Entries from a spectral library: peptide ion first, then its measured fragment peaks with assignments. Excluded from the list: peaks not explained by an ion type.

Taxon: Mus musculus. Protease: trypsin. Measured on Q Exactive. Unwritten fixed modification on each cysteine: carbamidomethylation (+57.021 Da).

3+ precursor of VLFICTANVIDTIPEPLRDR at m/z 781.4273
175.1195	32 <y1+>
185.1654	56 <a2+>
186.0868	4 <internal AN>
201.1230	8 <internal ID-CO>
213.1601	82 <b2+>
215.1388	7 <internal TI>
217.0821	4 <internal DT>
229.1187	8 <internal ID>
233.1658	45 <internal LF-CO>
261.1599	23 <internal LF>
274.1204	8 <internal IC>
285.1567	7 <internal ANV>
290.1455	5 <y2+>
360.2289	27 <b3+>
421.1897	5 <internal FIC>
441.7431	8 <y7++>
447.1653	6 <internal CTAN>
548.8105	44 <y9++>
639.3603	6 <y5-NH3+>
656.3827	7 <y5+>
712.4016	6 <y12++>
769.4221	16 <y13++>
769.9268	18 <y13++ 13C>
804.9467	14 <y14++>
855.4635	30 <y15++>
865.4535	17 <y7-NH3+>
926.9610	7 <y16-NH3++>
927.4625	14 <y16-NH3++ 13C>
935.4804	100 <y16++>
992.0230	30 <y17++>
992.5301	55 <y17++ 13C>
1065.5564	40 <y18++>
Match probability: 0.99